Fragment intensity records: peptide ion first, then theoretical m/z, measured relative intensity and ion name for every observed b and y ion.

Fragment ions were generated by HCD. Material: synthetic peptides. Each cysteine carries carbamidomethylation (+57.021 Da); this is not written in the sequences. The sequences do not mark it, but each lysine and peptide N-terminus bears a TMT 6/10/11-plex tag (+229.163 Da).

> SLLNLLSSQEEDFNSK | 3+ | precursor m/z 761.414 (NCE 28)
- peak 376.276 / 37 = y(1)
- peak 430.286 / 3 = b(2)
- peak 463.308 / 58 = y(2)
- peak 543.370 / 12 = b(3)
- peak 577.351 / 73 = y(3)
- peak 657.413 / 46 = b(4)
- peak 724.419 / 36 = y(4)
- peak 770.497 / 77 = b(5)
- peak 839.446 / 51 = y(5)
- peak 883.581 / 100 = b(6)
- peak 968.489 / 45 = y(6)
- peak 970.613 / 45 = b(7)
- peak 1057.646 / 13 = b(8)
- peak 1097.531 / 29 = y(7)
- peak 1185.704 / 12 = b(9)
- peak 1225.590 / 4 = y(8)
- peak 1312.622 / 9 = y(9)
- peak 1314.747 / 9 = b(10)
- peak 1399.654 / 11 = y(10)
- peak 1558.816 / 4 = b(12)

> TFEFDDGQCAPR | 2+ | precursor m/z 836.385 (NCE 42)
- peak 175.119 / 23 = y(1)
- peak 272.172 / 31 = y(2)
- peak 331.218 / 41 = b(1)
- peak 343.209 / 17 = y(3)
- peak 478.286 / 20 = b(2)
- peak 503.239 / 9 = y(4)
- peak 607.329 / 50 = b(3)
- peak 631.298 / 3 = y(5)
- peak 671.280 / 3 = y(11) 2+
- peak 688.320 / 100 = y(6)
- peak 754.397 / 12 = b(4)
- peak 803.346 / 36 = y(7)
- peak 869.424 / 23 = b(5)
- peak 918.373 / 4 = y(8)
- peak 984.451 / 19 = b(6)
- peak 1041.473 / 8 = b(7)
- peak 1065.442 / 9 = y(9)
- peak 1169.531 / 6 = b(8)
- peak 1194.484 / 4 = y(10)
- peak 1341.553 / 5 = y(11)

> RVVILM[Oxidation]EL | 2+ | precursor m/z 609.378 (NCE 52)
- peak 132.102 / 46 = y(1)
- peak 349.250 / 61 = b(4) 2+
- peak 386.271 / 98 = b(1)
- peak 405.792 / 21 = b(5) 2+
- peak 485.340 / 55 = b(2)
- peak 584.408 / 100 = b(3)
- peak 697.492 / 83 = b(4)
- peak 810.576 / 22 = b(5)

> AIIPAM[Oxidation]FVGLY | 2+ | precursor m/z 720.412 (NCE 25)
- peak 182.081 / 19 = y(1)
- peak 295.165 / 17 = y(2)
- peak 352.187 / 12 = y(3)
- peak 414.291 / 6 = b(2)
- peak 451.255 / 12 = y(4)
- peak 527.375 / 100 = b(3)
- peak 598.324 / 4 = y(5)
- peak 695.465 / 25 = b(5)
- peak 842.501 / 92 = b(6)
- peak 913.449 / 4 = y(8)
- peak 989.569 / 31 = b(7)
- peak 1088.638 / 17 = b(8)
- peak 1145.659 / 29 = b(9)

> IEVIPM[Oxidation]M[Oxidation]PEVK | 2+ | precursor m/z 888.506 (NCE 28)
- peak 343.254 / 15 = b(1)
- peak 376.276 / 19 = y(1)
- peak 472.297 / 22 = b(2)
- peak 475.344 / 10 = y(2)
- peak 546.785 / 10 = y(7) 2+
- peak 571.365 / 44 = b(3)
- peak 603.327 / 2 = y(8) 2+
- peak 684.449 / 100 = b(4)
- peak 701.440 / 16 = y(4)
- peak 781.502 / 3 = b(5)
- peak 848.475 / 4 = y(5)
- peak 928.538 / 2 = b(6)
- peak 995.510 / 1 = y(6)
- peak 1075.573 / 3 = b(7)
- peak 1092.563 / 27 = y(7)
- peak 1205.647 / 3 = y(8)
- peak 1304.716 / 1 = y(9)
- peak 1400.737 / 1 = b(10)
- peak 1433.758 / 1 = y(10)

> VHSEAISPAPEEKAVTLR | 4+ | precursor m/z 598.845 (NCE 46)
- peak 175.119 / 43 = y(1)
- peak 233.652 / 66 = b(2) 2+
- peak 277.168 / 57 = b(3) 2+
- peak 288.203 / 7 = y(2)
- peak 329.239 / 72 = b(1)
- peak 341.690 / 100 = b(4) 2+
- peak 377.208 / 75 = b(5) 2+
- peak 389.251 / 10 = y(3)
- peak 424.589 / 5 = y(9) 3+
- peak 433.750 / 2 = b(6) 2+
- peak 458.811 / 14 = y(6) 2+
- peak 466.298 / 71 = b(2)
- peak 477.266 / 3 = b(7) 2+
- peak 488.319 / 6 = y(4)
- peak 523.332 / 23 = y(7) 2+
- peak 553.330 / 22 = b(3)
- peak 559.356 / 9 = y(5)
- peak 587.853 / 21 = y(8) 2+
- peak 636.380 / 97 = y(9) 2+
- peak 671.898 / 24 = y(10) 2+
- peak 682.372 / 51 = b(4)
- peak 720.425 / 27 = y(11) 2+
- peak 753.409 / 42 = b(5)
- peak 763.941 / 11 = y(12) 2+
- peak 866.493 / 5 = b(6)
- peak 916.614 / 2 = y(6)
- peak 953.525 / 2 = b(7)
- peak 1045.657 / 2 = y(7)
- peak 1174.699 / 2 = y(8)
- peak 1271.752 / 10 = y(9)
- peak 1342.789 / 3 = y(10)

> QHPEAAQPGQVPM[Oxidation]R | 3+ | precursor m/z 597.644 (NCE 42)
- peak 175.119 / 7 = y(1)
- peak 248.147 / 8 = b(2) 2+
- peak 296.674 / 5 = b(3) 2+
- peak 358.229 / 48 = b(1)
- peak 361.195 / 82 = b(4) 2+
- peak 396.714 / 52 = b(5) 2+
- peak 400.708 / 3 = y(7) 2+
- peak 419.207 / 11 = y(3)
- peak 432.232 / 17 = b(6) 2+
- peak 495.288 / 100 = b(2)
- peak 518.276 / 3 = y(4)
- peak 646.334 / 1 = y(5)
- peak 703.356 / 5 = y(6)
- peak 721.383 / 6 = b(4)
- peak 792.420 / 8 = b(5)
- peak 800.408 / 10 = y(7)
- peak 863.457 / 8 = b(6)
- peak 991.516 / 3 = b(7)

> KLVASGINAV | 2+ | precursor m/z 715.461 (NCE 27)
- peak 189.123 / 2 = y(2)
- peak 303.166 / 6 = y(3)
- peak 479.328 / 5 = b(5) 2+
- peak 507.839 / 13 = b(6) 2+
- peak 560.304 / 2 = y(6)
- peak 564.381 / 35 = b(7) 2+
- peak 587.428 / 2 = b(1)
- peak 621.403 / 79 = b(8) 2+
- peak 631.341 / 1 = y(7)
- peak 656.921 / 100 = b(9) 2+
- peak 700.512 / 2 = b(2)
- peak 799.581 / 4 = b(3)
- peak 870.618 / 4 = b(4)
- peak 957.650 / 2 = b(5)
- peak 1014.671 / 2 = b(6)
- peak 1127.755 / 6 = b(7)
- peak 1241.798 / 1 = b(8)

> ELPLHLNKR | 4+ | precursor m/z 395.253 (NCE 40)
- peak 175.119 / 12 = y(1)
- peak 266.692 / 1 = y(2) 2+
- peak 299.526 / 3 = y(5) 3+
- peak 323.714 / 5 = y(3) 2+
- peak 359.213 / 100 = b(1)
- peak 380.256 / 17 = y(4) 2+
- peak 448.785 / 16 = y(5) 2+
- peak 472.297 / 73 = b(2)
- peak 505.327 / 5 = y(6) 2+
- peak 553.853 / 2 = y(7) 2+
- peak 569.350 / 8 = b(3)
- peak 646.420 / 2 = y(3)
- peak 682.434 / 6 = b(4)
- peak 759.504 / 2 = y(4)

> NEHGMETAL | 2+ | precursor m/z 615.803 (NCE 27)
- peak 132.102 / 2 = y(1)
- peak 203.139 / 5 = y(2)
- peak 304.187 / 5 = y(3)
- peak 334.172 / 14 = b(4) 2+
- peak 344.213 / 2 = b(1)
- peak 399.692 / 20 = b(5) 2+
- peak 433.229 / 3 = y(4)
- peak 464.213 / 72 = b(6) 2+
- peak 473.256 / 3 = b(2)
- peak 514.737 / 100 = b(7) 2+
- peak 550.256 / 97 = b(8) 2+
- peak 610.315 / 20 = b(3)
- peak 667.336 / 6 = b(4)
- peak 798.377 / 10 = b(5)
- peak 927.419 / 11 = b(6)
- peak 1028.467 / 3 = b(7)

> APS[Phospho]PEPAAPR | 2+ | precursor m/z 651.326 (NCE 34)
- peak 175.119 / 15 = y(1)
- peak 256.153 / 4 = y(5) 2+
- peak 272.172 / 15 = y(2)
- peak 301.207 / 100 = b(1)
- peak 343.209 / 6 = y(3)
- peak 398.260 / 3 = b(2)
- peak 414.246 / 2 = y(4)
- peak 501.226 / 5 = y(9) 2+
- peak 511.299 / 79 = y(5)
- peak 565.258 / 5 = b(3)
- peak 737.394 / 81 = y(7)
- peak 791.354 / 12 = b(5)
- peak 1001.445 / 3 = y(9)
- peak 1030.481 / 4 = b(8)